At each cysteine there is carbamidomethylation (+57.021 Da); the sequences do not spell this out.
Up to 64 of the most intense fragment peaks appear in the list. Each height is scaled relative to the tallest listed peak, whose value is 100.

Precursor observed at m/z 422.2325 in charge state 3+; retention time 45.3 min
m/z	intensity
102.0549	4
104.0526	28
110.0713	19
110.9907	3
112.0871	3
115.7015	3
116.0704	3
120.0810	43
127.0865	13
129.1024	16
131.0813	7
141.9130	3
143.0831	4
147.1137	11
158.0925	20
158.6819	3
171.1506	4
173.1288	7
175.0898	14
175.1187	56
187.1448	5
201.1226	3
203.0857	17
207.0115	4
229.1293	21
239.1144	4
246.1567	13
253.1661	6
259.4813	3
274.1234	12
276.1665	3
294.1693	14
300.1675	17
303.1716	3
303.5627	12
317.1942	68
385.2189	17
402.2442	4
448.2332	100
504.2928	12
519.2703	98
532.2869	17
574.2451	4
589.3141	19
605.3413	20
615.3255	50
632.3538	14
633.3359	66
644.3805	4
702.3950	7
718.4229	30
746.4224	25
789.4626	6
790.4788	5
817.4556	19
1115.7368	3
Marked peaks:
104.0526: imm(M)
112.0871: imm(R-NH3)
120.0810: imm(F)
127.0865: b2-NH3^2
143.0831: internal-AA
158.0925: y1-NH3
175.0898: internal-AM-CO
175.1187: y1
203.0857: internal-AM
229.1293: y2-NH3
246.1567: y2
253.1661: b2-NH3
274.1234: internal-AMA
300.1675: y3-NH3
317.1942: y3
385.2189: b3
448.2332: y4
504.2928: a4
519.2703: y5
532.2869: b4
605.3413: a5
615.3255: b5-H2O
632.3538: y6
633.3359: b5
718.4229: a6
746.4224: b6
789.4626: a7
817.4556: b7
First choice: LRDFTLAMAAR (very strong)
PTMs: none | Error: -0.1 ppm | Matched intensity: 82% | Protein's organism: Homo sapiens | Observed mass: 1263.676 Da | Order not shown by the fragments: L1-D3

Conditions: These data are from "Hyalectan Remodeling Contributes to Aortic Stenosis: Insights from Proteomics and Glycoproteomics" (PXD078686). This one is from Homo sapiens. Conditions of this sample: material: aortic valve leaflet; extract: 4 M guanidine hydrochloride extract (core matrisome), deglycosylated. The proteins had been digested by trypsin. The instrument was Q Exactive HF, and the fragmentation method was HCD.